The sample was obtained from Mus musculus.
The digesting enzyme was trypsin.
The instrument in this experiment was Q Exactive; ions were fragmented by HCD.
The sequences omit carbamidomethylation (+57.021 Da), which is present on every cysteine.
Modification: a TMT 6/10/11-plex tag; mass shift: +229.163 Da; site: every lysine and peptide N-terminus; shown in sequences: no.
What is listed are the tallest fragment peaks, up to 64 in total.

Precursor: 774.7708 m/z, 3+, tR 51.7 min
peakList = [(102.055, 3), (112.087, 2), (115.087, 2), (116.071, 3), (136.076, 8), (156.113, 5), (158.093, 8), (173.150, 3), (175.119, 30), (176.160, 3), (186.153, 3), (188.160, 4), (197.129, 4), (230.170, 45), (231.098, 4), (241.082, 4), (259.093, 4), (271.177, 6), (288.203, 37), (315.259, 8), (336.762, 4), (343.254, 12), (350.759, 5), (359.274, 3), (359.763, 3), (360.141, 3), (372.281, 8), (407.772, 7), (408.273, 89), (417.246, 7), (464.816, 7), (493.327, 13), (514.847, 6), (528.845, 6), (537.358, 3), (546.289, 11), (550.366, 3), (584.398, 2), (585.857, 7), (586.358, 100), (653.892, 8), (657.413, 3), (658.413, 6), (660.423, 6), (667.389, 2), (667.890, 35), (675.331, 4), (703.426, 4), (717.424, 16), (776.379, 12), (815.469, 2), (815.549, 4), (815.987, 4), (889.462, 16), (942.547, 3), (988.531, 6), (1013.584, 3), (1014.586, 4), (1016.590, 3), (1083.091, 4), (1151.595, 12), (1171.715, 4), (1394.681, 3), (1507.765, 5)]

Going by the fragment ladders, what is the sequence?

Converting the precursor at m/z 774.7708 (3+) to neutral mass gives 2321.291 Da.

y series | from C-terminus | start H2O + H+ (19.018):
y1 175.119: +156.101 = R
y2 288.203: +113.084 = L/I
y3 417.246: +129.043 = E
y4 546.289: +129.043 = E
y5 675.331: +129.042 = E
y6 776.379: +101.048 = T
y7 889.462: +113.083 = L/I
y8 988.531: +99.069 = V
y9 1151.595: +163.064 = Y
y? 1394.681: +243.086 = a gap that fits D + Q, or E + N, or G + W (order open)
y? 1507.765: +113.084 = L/I
From the last y ion to the intact peptide (MH+): 814.53 = an unresolved gap

Here is the b series, read from the N-terminus and starting from a proton (1.007):
b1 343.254: +342.247 = L/I with the terminal +229.16
b? 1171.715: +828.461 = an unresolved gap

Joining the ladders at b 343.254 and y 1507.765: 472.29 = a gap that fits D + K(+229.16) (order open)

Partial sequence: L[gap 472.29]L[gap 243.086]YVLTEEELR. L stands for leucine or isoleucine, which have the same mass.

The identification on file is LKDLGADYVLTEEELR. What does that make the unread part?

Gap 472.29 -> K[TMT6plex]D (472.285)
Gap 243.086 -> GAD (243.086)
The whole peptide comes to 2321.288 Da, against 2321.291 measured.

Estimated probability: 0.99
Fragment ions: 175.119 (y1), 288.203 (y2), 417.246 (y3), 546.289 (y4), 675.331 (y5), 776.379 (y6), 889.462 (y7), 988.531 (y8), 1151.595 (y9), 1394.681 (y12), 1507.765 (y13), 343.254 (b1), 350.759 (b2++), 408.273 (b3++), 464.816 (b4++), 493.327 (b5++), 528.845 (b6++), 1171.715 (b7), 586.358 (b7++), 667.890 (b8++), 717.424 (b9++), 158.093 (y1-NH3), 271.177 (y2-NH3), 315.259 (a1), 231.098 (TE internal), 241.082 (EE-H2O internal), 259.093 (EE internal), 360.141 (TEE internal), 102.055 (E immonium), 112.087 (R-NH3 immonium), 136.076 (Y immonium), 230.170 (tag ion)